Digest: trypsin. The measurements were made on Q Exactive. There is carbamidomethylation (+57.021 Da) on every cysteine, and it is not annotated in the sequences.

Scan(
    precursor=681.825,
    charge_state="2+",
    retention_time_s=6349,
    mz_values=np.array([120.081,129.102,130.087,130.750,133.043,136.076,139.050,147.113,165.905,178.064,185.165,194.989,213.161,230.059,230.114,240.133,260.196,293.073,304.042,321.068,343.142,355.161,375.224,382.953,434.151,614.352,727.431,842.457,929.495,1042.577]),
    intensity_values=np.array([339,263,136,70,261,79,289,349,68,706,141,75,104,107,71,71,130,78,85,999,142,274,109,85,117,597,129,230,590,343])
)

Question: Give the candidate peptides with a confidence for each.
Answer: CCISDLPAADLK
Chance of being right: 99%

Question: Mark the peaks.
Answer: y1 at 147.113, y2 at 260.196, y3 at 375.224, y6 at 614.352, y7 at 727.431, y8 at 842.457, y9 at 929.495, y10 at 1042.577, b2 at 321.068, b3 at 434.151, y1-H2O at 129.102, y1-NH3 at 130.087, a1 at 133.043, a2 at 293.073, int PAA at 240.133, int PAAD at 355.161